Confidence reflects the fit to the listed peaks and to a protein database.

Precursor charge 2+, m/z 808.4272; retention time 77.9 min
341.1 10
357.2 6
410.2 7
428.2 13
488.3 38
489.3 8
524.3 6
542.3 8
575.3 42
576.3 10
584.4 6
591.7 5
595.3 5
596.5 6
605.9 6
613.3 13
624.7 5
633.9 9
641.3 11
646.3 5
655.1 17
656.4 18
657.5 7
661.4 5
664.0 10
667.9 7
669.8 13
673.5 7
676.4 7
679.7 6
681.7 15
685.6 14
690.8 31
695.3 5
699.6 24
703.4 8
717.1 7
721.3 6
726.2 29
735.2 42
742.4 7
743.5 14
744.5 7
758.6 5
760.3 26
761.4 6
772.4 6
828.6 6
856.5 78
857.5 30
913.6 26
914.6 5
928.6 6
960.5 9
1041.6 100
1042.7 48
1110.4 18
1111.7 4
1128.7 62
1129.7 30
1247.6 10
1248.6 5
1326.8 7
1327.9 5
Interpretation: LGVVMRSLGQSPTAAE, 0.99
Mods: none
Elemental formula: C68H118N20O23S
Theoretical neutral mass: 1614.8399 Da
Cleavages seen: 10 of 15
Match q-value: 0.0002
Source protein: Calmodulin (cam1, P05933)
Organism: Schizosaccharomyces pombe
Order taken from the database: L1-V4, M5-R6, P12-T13
Identified fragments:
m/z 488.3: y5
m/z 489.3: y5 M+1
m/z 575.3: y6
m/z 576.3: y6 M+1
m/z 656.4: b6
m/z 657.5: b6 M+1
m/z 664.0: b13^2
m/z 699.6: b14^2
m/z 703.4: y7
m/z 735.2: b15^2
m/z 742.4: y8-H2O
m/z 743.5: b7
m/z 744.5: b7 M+1
m/z 760.3: y8
m/z 761.4: y8 M+1
m/z 828.6: a8
m/z 856.5: b8
m/z 857.5: b8 M+1
m/z 913.6: b9
m/z 914.6: b9 M+1
m/z 960.5: y10
m/z 1041.6: b10
m/z 1042.7: b10 M+1
m/z 1111.7: b11-NH3
m/z 1128.7: b11
m/z 1129.7: b11 M+1
m/z 1247.6: y12
m/z 1248.6: y12 M+1
m/z 1326.8: b13
m/z 1327.9: b13 M+1

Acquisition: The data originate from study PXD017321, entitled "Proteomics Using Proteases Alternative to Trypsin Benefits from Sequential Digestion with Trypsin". The sample was obtained from Schizosaccharomyces pombe OY26. Cells lysed in RIPA with protease inhibitors, short in-gel run on 4-12% Bis-Tris gel, reduction/alkylation, in-gel digestion (AspN or GluC, 16 h), C18 StageTip desalting; nanoLC C18 110 min gradient, Orbitrap Elite, top-20 CID in ion trap. The sample: strain: oy26; material: whole cell lysate; extract: in-gel digest with GluC. Proteins were proteolysed with Glu-C. Instrument used: LTQ Orbitrap Elite. Fragmentation used: CID. Fragment masses are of low resolution, good to about 0.5 m/z.